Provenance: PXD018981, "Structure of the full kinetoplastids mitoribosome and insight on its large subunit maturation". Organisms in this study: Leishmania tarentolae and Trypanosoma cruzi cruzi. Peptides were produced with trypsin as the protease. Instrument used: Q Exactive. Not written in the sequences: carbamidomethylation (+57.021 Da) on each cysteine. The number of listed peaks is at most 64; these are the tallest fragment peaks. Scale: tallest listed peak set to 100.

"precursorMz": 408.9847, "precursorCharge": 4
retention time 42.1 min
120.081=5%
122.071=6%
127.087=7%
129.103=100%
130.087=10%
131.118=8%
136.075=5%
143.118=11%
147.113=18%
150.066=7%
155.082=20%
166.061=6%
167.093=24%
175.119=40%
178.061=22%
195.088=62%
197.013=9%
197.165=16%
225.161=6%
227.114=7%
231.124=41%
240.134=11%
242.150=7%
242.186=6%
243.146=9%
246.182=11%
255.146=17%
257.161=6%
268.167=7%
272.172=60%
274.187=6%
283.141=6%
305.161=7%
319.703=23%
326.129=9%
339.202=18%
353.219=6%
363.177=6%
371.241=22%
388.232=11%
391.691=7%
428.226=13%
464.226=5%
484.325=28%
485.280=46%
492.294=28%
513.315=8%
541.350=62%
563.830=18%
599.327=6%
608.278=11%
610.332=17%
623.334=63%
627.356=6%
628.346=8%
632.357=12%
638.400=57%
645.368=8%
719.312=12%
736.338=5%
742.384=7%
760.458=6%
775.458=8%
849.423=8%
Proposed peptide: KLQGSTDKHPGLVPR
Posterior probability: 0.99
Other candidates: none in contention
Modifications: none
Formula: C71H121N23O21
Precursor mass error: -0.6 ppm
Explained intensity: 37%
Bonds covered: 8 of 14
Precursor neutral mass: 1631.910 Da
Assigned peaks: 175.119 is y1+, 225.161 is b2-NH3+, 242.186 is b2+, 255.146 is y2-NH3+, 268.167 is PGL internal, 272.172 is y2+, 319.703 is y6++, 353.219 is b3-NH3+, 371.241 is y3+, 388.232 is y7++, 484.325 is y4+, 541.350 is y5+, 623.334 is b12-NH3++, 638.400 is y6+, 775.458 is y7+
Probable co-eluting peptide: SRPSLSNPNVR (3+), giving 274.187 is y2+, 428.226 is b4+, 485.280 is y4+, 599.327 is y5+, 628.346 is b6+, 742.384 is b7+